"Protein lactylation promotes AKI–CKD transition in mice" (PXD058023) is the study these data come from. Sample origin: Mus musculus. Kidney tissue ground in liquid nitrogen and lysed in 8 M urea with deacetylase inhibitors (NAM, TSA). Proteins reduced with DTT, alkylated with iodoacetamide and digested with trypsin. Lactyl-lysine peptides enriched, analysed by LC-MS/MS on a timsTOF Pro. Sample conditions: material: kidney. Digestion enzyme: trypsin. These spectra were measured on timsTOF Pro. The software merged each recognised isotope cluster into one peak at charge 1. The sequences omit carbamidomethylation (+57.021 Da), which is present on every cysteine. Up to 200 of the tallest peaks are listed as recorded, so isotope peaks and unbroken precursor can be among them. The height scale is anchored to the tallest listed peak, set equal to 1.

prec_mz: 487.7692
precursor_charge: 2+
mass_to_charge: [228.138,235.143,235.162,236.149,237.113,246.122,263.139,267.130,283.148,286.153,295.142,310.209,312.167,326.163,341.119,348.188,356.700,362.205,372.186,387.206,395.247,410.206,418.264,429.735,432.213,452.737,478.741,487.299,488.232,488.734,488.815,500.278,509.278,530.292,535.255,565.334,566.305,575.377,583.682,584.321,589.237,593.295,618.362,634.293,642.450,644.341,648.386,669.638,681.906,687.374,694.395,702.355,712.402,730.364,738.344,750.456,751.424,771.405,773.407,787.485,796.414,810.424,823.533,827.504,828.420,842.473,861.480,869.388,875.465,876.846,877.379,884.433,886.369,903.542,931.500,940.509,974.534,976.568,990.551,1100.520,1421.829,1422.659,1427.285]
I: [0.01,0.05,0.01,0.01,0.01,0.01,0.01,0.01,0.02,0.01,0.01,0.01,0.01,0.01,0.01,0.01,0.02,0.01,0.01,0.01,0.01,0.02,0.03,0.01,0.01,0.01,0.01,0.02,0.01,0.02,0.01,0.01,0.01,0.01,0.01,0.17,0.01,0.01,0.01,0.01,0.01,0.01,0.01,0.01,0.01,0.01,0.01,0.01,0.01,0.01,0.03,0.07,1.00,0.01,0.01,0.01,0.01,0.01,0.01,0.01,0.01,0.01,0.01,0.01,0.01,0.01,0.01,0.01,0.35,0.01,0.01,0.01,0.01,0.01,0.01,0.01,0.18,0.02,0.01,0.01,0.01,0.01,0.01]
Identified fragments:
418.264 y(3) +K[+86.0368]GK
565.334 y(4) +F
712.402 y(5) +F
875.465 y(6) +Y
263.139 b(2) +VY
410.206 b(3) +F
771.405 b(5) +FK[+86.0368]
828.420 b(6) +G
348.188 y(5)-17^2
810.424 b(6)-18
235.143 a(2)
974.534 p
295.142 internal FF
362.205 internal FK[+86.0368]
509.278 internal FFK[+86.0368]
236.149 a(2)+i
Sequence: VYFFK[+86.0368]GK
Match probability: 80%
Lower-ranked matches: VYFFKGK[+86.0368] (10%)
Precursor neutral mass: 973.524 Da